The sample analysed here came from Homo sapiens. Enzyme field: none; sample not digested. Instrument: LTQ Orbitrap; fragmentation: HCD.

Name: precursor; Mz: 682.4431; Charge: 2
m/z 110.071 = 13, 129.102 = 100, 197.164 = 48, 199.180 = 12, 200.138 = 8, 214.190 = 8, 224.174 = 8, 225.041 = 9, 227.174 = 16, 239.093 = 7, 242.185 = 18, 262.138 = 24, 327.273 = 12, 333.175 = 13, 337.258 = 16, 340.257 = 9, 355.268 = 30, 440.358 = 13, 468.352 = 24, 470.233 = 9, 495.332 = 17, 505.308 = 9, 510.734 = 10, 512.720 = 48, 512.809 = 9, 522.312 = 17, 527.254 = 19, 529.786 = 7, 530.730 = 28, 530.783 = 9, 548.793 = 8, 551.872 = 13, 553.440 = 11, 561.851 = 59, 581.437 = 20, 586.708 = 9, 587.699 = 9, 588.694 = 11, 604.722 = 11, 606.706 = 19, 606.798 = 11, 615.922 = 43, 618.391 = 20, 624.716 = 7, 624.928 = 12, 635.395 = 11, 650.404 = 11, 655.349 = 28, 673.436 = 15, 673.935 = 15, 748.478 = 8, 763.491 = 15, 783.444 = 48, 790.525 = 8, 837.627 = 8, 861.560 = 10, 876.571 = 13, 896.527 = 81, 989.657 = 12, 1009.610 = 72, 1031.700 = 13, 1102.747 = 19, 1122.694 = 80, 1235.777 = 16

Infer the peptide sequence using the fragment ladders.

The neutral mass of the precursor (m/z 682.4431, 2+) is 1362.872 Da.

From the C-terminus, the y series, with water plus one proton (19.018) as its origin:
y2 262.138: +243.120 = tentatively D + K, or G + W, or R + S, order unknown
y3 333.175: +71.037 = A
y4 470.233: +137.058 = H
y5 527.254: +57.021 = G
y6 655.349: +128.095 = K
y7 783.444: +128.095 = K
y8 896.527: +113.083 = L/I
y9 1009.610: +113.083 = L/I
y10 1122.694: +113.084 = L/I
y11 1235.777: +113.083 = L/I
Between the last y ion and the whole peptide (MH+): 128.10 = K

b series, N-terminal end first, starting from the mass of a proton (1.007):
b2 242.185: +241.178 = tentatively K + L/I, order unknown
b3 355.268: +113.083 = L/I
b4 468.352: +113.084 = L/I
b5 581.437: +113.085 = L/I
b7 837.627: +256.190 = perhaps K + K
b9 1031.700: +194.073 = tentatively G + H, order unknown
b10 1102.747: +71.047 = A
Gap from the last b ion to MH+ - H2O: 243.12 = tentatively D + K, or R + S, order unknown

What the steps support is KLLLLKKGHA{243.120}; they leave the rest open. L is written for L/I.

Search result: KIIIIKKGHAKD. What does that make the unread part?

The gap of 243.120 is KD, calculated 243.122.
Total: 1362.871 Da calculated, 1362.872 Da from the precursor.

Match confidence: firm
Marked peaks:
110.07	Imm-H
199.18	II-CO internal
200.14	AK internal
214.19	a2
224.17	b2-H2O
227.17	II internal
242.19	b2
262.14	y2
327.27	a3
333.18	y3
337.26	b3-H2O
340.26	III internal
355.27	b3
440.36	a4
468.35	b4
470.23	y4
505.31	y9^2+
527.25	y5
551.87	b10^2+
553.44	a5
561.85	y10^2+
581.44	b5
615.92	b11^2+
618.39	y11^2+
655.35	y6
673.44	p-H2O^2+
673.94	p-H2O^2+ isotope
783.44	y7
837.63	b7
896.53	y8
1009.61	y9
1031.70	b9
1102.75	b10
1122.69	y10
1235.78	y11